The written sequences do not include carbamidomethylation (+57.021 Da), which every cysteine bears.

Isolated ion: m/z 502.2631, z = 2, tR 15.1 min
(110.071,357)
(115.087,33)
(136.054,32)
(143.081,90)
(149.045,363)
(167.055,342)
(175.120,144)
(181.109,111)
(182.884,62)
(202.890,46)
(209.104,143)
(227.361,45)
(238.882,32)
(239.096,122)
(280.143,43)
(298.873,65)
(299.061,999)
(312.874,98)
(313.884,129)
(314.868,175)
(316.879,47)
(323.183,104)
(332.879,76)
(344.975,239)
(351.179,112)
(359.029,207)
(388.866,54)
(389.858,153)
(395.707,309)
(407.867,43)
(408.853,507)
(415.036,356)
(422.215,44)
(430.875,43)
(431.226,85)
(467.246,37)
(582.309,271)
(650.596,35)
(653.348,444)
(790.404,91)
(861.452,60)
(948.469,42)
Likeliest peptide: AAAHAAQAHR [0.99]
Molecular formula: C41H66N18O12 | Monoisotopic mass: 1002.5108 Da | Explained intensity: 32% | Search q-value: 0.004 | Protein match: Phosphatidylinositol 4-kinase type 2-alpha (PI4K2A, Q9BTU6) | Location: 90-99 | Specificity: one end was not made by the enzyme | Order taken from the database: A6-H9
Annotated peaks: y6 653.348, imm. H 110.071, y7(2+) 395.707, y5 582.309, y1 175.120, b4 351.179, a4 323.183, y7 790.404, b2 143.081, y8(2+) 431.226, y8 861.452, b5 422.215, internal-AAH 280.143, a2 115.087

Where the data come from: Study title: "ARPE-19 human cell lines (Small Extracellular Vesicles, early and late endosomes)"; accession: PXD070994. Sample: Homo sapiens. Sample conditions: strain: ARPE-19; material: late endosomes; genotype: wild type. The sample was digested using trypsin. Instrument used: Q Exactive HF.